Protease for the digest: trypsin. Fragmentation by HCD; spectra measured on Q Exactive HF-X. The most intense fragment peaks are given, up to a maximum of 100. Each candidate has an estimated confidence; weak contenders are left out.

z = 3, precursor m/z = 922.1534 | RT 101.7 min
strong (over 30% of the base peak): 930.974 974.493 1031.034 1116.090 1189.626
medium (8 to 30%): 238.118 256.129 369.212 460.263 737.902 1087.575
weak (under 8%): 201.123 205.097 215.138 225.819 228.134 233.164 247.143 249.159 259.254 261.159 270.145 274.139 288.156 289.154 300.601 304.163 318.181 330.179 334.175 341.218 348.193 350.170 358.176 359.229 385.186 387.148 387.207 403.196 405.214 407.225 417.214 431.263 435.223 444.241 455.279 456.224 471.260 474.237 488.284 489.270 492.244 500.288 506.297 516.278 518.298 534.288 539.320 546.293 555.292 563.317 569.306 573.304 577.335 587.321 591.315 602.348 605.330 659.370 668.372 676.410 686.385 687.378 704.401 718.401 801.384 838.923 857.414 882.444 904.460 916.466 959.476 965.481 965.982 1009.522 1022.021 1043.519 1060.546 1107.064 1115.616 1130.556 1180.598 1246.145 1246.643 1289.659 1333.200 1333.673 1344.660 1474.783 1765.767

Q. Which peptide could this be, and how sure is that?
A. VSSLFGILSPSSDLTLSSVLWDRER [secure, 99%]

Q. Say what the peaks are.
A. int. SL = 201.123, int. FG = 205.097, int. LT = 215.138, int. LF-CO = 233.164, b3-H2O = 256.129, int. LF = 261.159, int. SSL-H2O = 270.145, b3 = 274.139, int. SSL = 288.156, y2 = 304.163, int. LFG = 318.181, int. SLF-H2O = 330.179, int. SLF = 348.193, b4-H2O = 369.212, int. PSSD = 387.148, int. SLFG = 405.214, int. LFGI = 431.263, int. SSLF = 435.223, y3 = 460.263, a5 = 506.297, b5-H2O = 516.278, b5 = 534.288, a6 = 563.317, b6-H2O = 573.304, b6 = 591.315, b7-H2O = 686.385, b7 = 704.401, y12++ = 737.902, y14++ = 838.923, y6-NH3 = 857.414, y15++ = 882.444, prec-NH3+++ = 916.466, y16++ = 930.974, y17-H2O++ = 965.481, y17-NH3++ = 965.982, y17++ = 974.493, y18-H2O++ = 1022.021, y18++ = 1031.034, y8-NH3 = 1043.519, y8 = 1060.546, y19++ = 1087.575, y20-H2O++ = 1107.064, y20++ = 1116.090, y9-NH3 = 1130.556, y21-H2O++ = 1180.598, y21++ = 1189.626, y22++ = 1246.145, y22++ 13C = 1246.643, y23++ = 1289.659, y24++ = 1333.200, y12 = 1474.783

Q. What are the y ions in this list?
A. y2, y3, y8, y12, y14, y15, y16, y17, y18, y19, y20, y21, y22, y23 and y24.

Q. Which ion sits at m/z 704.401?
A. m/z 704.401 is assigned as b7, that is, the first 7 residues (VSSLFGI), charge 1+.

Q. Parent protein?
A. Nuclear pore complex protein Nup133 (NUP133, Q8WUM0), residues 259 to 283.

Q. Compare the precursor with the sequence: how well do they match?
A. Referenced to the computed m/z of 922.1554, the error is -2.1 ppm.